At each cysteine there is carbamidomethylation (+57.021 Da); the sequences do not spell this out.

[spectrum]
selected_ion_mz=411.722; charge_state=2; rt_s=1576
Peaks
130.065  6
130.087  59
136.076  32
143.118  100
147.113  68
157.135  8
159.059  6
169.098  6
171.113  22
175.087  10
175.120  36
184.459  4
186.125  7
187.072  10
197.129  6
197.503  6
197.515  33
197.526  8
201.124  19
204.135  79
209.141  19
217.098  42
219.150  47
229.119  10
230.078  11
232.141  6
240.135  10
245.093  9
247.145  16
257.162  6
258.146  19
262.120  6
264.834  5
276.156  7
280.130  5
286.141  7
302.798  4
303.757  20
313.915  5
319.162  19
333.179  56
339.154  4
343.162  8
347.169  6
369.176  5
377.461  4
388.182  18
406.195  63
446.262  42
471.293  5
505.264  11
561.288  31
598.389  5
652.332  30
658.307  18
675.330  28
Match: AVFVSDGK
Assignment confidence: 0.99
Not ruled out: n/a
Modified residues: none
Intensity explained: 48%
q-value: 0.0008
Taxon: Equus caballus
Residues whose order the peaks leave open: A1-V2
Assignments: 130.087 [y1-NH3], 143.118 [a2], 147.113 [y1], 171.113 [b2], 186.125 [y2-H2O], 204.135 [y2], 219.150 [VF-CO internal], 247.145 [VF internal], 319.162 [y3], 388.182 [y4-H2O], 406.195 [y4], 505.264 [y5], 652.332 [y6]
Likely interfering peptide: FNDLGEK/2 at m/z 411.70, with 262.120 [b2], 276.156 [y2], 333.179 [y3], 446.262 [y4], 561.288 [y5], 675.330 [y6]

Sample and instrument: Material from Equus caballus was analysed. The proteins underwent trypsin digestion. Source instrument: Q Exactive HF.